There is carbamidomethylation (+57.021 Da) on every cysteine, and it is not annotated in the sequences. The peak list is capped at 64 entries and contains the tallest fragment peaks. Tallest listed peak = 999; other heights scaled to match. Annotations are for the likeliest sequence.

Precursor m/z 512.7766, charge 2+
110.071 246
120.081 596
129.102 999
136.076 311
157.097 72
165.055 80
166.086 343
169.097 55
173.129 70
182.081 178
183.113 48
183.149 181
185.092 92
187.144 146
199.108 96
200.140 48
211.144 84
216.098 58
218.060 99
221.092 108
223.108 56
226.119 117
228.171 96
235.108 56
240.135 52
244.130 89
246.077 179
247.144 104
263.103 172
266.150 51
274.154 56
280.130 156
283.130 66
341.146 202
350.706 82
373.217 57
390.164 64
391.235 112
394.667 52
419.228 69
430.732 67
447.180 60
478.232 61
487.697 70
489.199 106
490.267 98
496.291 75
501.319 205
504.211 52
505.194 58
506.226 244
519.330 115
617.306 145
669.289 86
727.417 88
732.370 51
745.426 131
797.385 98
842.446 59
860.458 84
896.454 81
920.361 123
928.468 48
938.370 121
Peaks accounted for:
y1 +F 166.086
y2 +N 280.130
y4 +PE 506.226
y5 +Y 669.289
y6 +K 797.385
y7 +V 896.454
b2 +KV 228.171
b4 +KY 519.330
b6 +PE 745.426
b6^2+ 373.217
y2-17 263.103
y4-17 489.199
b2-17 211.144
b4-18 501.319
b6-18 727.417
b7-17 842.446
PEN internal 341.146
YPE internal 390.164
VKY internal 391.235
YPEN internal 504.211
F immonium 120.081
Y immonium 136.076
Proposed peptide: KVKYPENF
Match probability: 99%
Alternatives: -
PTMs: none; Chemical formula: C49H73N11O13; Intensity explained: 43%; Backbone bonds with an ion: 6 of 7; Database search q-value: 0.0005; Protein: Serine/threonine-protein phosphatase PP1-alpha (gsp-1, Q27497); Neutral mass: 1023.539 Da

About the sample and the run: The material is from Caenorhabditis elegans. Experimental condition: strain: syp-4::ha(ie29); gfp::cosa-1(meIs8); genotype: HA-tagged SYP-4, GFP-tagged COSA-1; material: meiotic nuclei from germline; time: young adult (48 hours after L1); medium: peptone-enriched nematode growth medium with E. coli OP50; treatment: bait: anti-HA antibody (SYP-4::HA); extract: anti-HA immunoprecipitation, in-gel digestion. Peptides were produced with chymotrypsin as the protease.